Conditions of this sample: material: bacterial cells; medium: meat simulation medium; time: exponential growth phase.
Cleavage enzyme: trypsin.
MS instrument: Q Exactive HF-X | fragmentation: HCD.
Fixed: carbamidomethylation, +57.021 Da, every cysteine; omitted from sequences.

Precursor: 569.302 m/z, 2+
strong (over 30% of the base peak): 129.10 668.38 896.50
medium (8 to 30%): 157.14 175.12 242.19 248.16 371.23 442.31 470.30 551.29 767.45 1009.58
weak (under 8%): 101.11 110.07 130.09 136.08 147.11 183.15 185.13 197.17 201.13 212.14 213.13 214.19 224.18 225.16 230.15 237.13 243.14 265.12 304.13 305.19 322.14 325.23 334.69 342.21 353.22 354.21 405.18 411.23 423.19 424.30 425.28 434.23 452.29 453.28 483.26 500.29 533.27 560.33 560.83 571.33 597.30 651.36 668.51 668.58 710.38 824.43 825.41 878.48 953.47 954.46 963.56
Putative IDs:
1. ALENLYETGK (90%)
Elemental formula: C50H80N12O18; Backbone bonds with an ion: 7 of 9; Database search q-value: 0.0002; Measured neutral mass: 1136.589 Da; Stretches of unproven order: A1-L2, T8-G9
Peak assignments:
101.11,imm(K)
129.10,y1-H2O
130.09,y1-NH3
136.08,imm(Y)
147.11,y1
157.14,a2
185.13,b2
305.19,y3
434.23,y4
597.30,y5
710.38,y6
824.43,y7
953.47,y8
Probably co-isolated: KLEVPAPIDR (2+), giving y1 175.12, b2 242.19, b3 371.23, b4 470.30, y4 500.29, y5 571.33, y6 668.38, y7 767.45, y8 896.50, b9 963.56, y9 1009.58